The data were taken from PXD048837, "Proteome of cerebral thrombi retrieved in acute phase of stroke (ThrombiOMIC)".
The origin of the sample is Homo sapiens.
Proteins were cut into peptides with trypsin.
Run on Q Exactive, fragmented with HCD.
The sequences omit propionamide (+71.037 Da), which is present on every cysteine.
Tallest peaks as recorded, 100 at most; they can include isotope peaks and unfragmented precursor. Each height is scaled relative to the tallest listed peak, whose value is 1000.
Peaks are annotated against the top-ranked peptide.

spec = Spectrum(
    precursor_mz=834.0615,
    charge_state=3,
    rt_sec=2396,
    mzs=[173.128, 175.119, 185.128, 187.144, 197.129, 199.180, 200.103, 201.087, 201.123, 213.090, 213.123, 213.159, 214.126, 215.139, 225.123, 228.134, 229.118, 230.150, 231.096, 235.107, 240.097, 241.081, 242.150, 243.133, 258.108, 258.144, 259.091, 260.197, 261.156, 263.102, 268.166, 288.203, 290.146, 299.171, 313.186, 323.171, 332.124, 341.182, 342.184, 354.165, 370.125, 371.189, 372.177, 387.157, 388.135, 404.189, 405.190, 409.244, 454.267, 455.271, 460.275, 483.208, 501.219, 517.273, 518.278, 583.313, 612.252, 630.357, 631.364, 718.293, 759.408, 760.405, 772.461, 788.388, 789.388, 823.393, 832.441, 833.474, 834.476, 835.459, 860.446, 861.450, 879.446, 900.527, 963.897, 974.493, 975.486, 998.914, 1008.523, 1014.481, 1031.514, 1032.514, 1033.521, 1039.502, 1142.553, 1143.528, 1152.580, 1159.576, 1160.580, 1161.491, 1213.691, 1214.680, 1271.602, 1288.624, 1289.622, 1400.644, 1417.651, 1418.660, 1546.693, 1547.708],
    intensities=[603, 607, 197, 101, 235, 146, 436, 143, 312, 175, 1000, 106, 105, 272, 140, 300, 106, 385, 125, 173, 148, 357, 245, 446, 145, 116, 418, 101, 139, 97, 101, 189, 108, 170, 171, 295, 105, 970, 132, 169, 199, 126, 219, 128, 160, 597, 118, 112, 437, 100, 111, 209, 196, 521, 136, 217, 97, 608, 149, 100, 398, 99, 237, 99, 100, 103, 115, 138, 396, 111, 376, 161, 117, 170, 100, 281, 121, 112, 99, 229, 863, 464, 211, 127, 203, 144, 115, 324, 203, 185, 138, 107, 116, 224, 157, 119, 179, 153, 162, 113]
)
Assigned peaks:
m/z 175.119: y(1)
m/z 185.128: a(2)
m/z 200.103: internal AQ
m/z 213.090: internal TE-H2O
m/z 213.123: b(2)
m/z 214.126: b(2) isotope
m/z 215.139: internal LE-CO
m/z 225.123: internal LE-H2O
m/z 228.134: internal IN
m/z 231.096: internal TE
m/z 240.097: internal EQ-H2O
m/z 241.081: internal EE-H2O
m/z 242.150: internal QL
m/z 243.133: internal LE
m/z 258.108: internal EQ
m/z 259.091: internal EE
m/z 290.146: y(2)
m/z 313.186: a(3)
m/z 323.171: b(3)-H2O
m/z 341.182: b(3)
m/z 342.184: b(3) isotope
m/z 354.165: internal LEE-H2O
m/z 370.125: internal EEE-H2O
m/z 372.177: internal LEE
m/z 388.135: internal EEE
m/z 404.189: y(3)
m/z 405.190: y(3) isotope
m/z 454.267: b(4)
m/z 455.271: b(4) isotope
m/z 501.219: internal LEEE
m/z 517.273: y(4)
m/z 518.278: y(4) isotope
m/z 583.313: b(5)
m/z 630.357: y(5)
m/z 631.364: y(5) isotope
m/z 759.408: y(6)
m/z 760.405: y(6) isotope
m/z 860.446: y(7)
m/z 861.450: y(7) isotope
m/z 974.493: y(8)
m/z 1014.481: y(9)-NH3
m/z 1031.514: y(9)
m/z 1032.514: y(9) isotope
m/z 1033.521: y(9) 2nd isotope
m/z 1142.553: y(10)-NH3
m/z 1159.576: y(10)
m/z 1160.580: y(10) isotope
m/z 1288.624: y(11)
m/z 1289.622: y(11) isotope
m/z 1417.651: y(12)
m/z 1418.660: y(12) isotope
m/z 1546.693: y(13)
m/z 1547.708: y(13) isotope
Proposed sequence: (fo)-IAQLEEELEEEQGNTELINDR
Posterior probability: 85%
Alternatives: something unlisted (confidence 15%)
Modifications: formylation on the N-terminus
Formula: C103H166N28O44
Calculated mass: 2499.1613 Da
Error: +0.6 ppm
Bond coverage: 17 of 20
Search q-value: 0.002
Species: Homo sapiens
Precursor neutral mass: 2499.163 Da